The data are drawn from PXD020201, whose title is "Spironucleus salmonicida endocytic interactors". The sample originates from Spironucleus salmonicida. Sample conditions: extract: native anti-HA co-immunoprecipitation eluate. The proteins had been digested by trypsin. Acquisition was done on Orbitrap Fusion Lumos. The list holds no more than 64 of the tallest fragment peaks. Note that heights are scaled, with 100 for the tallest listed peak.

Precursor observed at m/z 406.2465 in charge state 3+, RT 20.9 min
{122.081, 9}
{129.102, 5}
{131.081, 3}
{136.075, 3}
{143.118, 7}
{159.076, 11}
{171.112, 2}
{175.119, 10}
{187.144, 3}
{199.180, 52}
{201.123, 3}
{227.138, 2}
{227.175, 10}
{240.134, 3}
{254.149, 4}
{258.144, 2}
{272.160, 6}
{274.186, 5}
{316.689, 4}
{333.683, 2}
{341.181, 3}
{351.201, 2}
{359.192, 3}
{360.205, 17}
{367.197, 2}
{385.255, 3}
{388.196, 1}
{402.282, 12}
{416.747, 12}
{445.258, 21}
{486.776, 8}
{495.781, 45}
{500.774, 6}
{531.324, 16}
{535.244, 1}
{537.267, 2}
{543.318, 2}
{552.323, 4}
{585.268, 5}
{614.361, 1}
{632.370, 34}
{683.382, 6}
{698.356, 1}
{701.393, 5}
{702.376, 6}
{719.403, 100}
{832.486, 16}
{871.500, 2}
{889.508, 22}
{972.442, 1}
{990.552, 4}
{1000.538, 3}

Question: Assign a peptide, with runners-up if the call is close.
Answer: LITGLSTEKVR (confidence 0.99)

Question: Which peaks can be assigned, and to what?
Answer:
175.12 y1
274.19 y2
402.28 y3
531.32 y4
632.37 y5
316.69 y5++
719.40 y6
360.21 y6++
832.49 y7
416.75 y7++
889.51 y8
445.26 y8++
990.55 y9
495.78 y9++
552.32 y10++
227.18 b2
385.26 y3-NH3
614.36 y5-H2O
701.39 y6-H2O
702.38 y6-NH3
351.20 y6-H2O++
871.50 y8-H2O
486.78 y9-H2O++
543.32 y10-H2O++
199.18 a2
131.08 TG-CO internal
143.12 GL-CO internal
159.08 TG internal
171.11 GL internal
201.12 LS internal
240.13 EK-H2O internal
254.15 ITG-H2O internal
258.14 EK internal
272.16 ITG internal
341.18 TEK-H2O internal
359.19 TEK internal